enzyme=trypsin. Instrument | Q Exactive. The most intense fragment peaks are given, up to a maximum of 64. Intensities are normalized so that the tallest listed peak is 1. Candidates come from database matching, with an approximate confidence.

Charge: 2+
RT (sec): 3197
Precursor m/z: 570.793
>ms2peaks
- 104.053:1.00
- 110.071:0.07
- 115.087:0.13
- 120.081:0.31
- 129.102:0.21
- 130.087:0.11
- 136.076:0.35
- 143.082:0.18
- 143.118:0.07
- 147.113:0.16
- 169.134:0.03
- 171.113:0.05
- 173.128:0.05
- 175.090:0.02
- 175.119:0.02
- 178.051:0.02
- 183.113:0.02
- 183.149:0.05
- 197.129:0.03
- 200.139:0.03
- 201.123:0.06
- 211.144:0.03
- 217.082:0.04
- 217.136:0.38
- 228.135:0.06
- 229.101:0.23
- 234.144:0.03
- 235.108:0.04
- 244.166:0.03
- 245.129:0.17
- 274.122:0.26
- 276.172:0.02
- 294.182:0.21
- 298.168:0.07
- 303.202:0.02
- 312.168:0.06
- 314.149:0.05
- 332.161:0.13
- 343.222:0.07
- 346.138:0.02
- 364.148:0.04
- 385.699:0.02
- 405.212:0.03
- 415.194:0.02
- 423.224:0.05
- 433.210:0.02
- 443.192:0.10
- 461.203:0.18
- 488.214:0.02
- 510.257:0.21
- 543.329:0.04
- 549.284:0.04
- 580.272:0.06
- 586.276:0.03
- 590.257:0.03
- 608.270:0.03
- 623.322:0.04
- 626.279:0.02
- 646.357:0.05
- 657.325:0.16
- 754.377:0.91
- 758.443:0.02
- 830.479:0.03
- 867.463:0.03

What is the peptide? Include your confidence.
* AAMIPFSEFK (99%)

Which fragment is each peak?
104.053: imm(M), 115.087: a2, 120.081: imm(F), 129.102: y1-H2O, 130.087: y1-NH3, 143.082: b2, 147.113: y1, 183.149: internal IP-CO, 211.144: internal IP, 217.082: internal SE, 217.136: internal PF-CO, 235.108: internal FS, 245.129: internal PF, 274.122: b3, 276.172: y2-H2O, 294.182: y2, 314.149: internal PFS-H2O, 332.161: internal PFS, 346.138: internal FSE-H2O, 364.148: internal FSE, 405.212: y3-H2O, 423.224: y3, 461.203: internal PFSE, 510.257: y4, 608.270: internal PFSEF, 657.325: y5, 754.377: y6, 867.463: y7

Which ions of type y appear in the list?
y1, y2, y3, y4, y5, y6 and y7.